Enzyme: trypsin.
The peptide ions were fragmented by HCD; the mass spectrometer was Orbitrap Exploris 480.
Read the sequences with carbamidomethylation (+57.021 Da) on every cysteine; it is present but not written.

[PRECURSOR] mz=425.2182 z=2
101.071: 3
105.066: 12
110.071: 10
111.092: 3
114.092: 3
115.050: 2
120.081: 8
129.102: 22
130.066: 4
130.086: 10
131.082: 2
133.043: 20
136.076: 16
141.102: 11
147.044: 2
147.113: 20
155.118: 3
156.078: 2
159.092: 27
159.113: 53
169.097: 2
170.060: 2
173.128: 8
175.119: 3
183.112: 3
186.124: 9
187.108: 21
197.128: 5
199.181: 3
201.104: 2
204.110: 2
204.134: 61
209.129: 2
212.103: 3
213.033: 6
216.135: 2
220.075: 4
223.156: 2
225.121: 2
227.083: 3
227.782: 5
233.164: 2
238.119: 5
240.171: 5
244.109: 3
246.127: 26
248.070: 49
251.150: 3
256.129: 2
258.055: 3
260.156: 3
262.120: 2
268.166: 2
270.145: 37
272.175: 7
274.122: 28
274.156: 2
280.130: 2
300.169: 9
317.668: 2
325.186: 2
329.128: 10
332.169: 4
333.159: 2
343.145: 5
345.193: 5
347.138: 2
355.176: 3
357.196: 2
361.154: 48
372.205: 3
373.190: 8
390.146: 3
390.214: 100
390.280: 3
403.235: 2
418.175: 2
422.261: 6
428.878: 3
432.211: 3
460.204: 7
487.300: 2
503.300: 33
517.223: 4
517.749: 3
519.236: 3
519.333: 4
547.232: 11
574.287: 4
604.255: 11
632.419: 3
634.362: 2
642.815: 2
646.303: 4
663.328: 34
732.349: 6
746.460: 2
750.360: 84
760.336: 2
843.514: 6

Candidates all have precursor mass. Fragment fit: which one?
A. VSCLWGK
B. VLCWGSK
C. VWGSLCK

Answer: A
Compare the matched b and y ions: 10 for A, 3 for B and 2 for C.

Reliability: 99%
Annotated peaks: 129.102 = y1-H2O | 130.086 = y1-NH3 | 133.043 = imm C(cam) | 147.113 = y1 | 159.092 = imm W | 159.113 = a2 | 169.097 = b2-H2O | 186.124 = y2-H2O | 187.108 = b2 | 204.134 = y2 | 220.075 = SC-CO internal | 244.109 = WG internal | 246.127 = CL-CO internal | 248.070 = SC internal | 272.175 = LW-CO internal | 274.122 = CL internal | 300.169 = LW internal | 329.128 = b3-H2O | 332.169 = y5 2+ | 343.145 = SCL-H2O internal | 347.138 = b3 | 361.154 = SCL internal | 372.205 = y3-H2O | 373.190 = y3-NH3 | 390.214 = y3 | 460.204 = CLW internal | 503.300 = y4 | 517.223 = CLWG internal | 547.232 = SCLW internal | 646.303 = b5 | 663.328 = y5 | 732.349 = y6-H2O | 750.360 = y6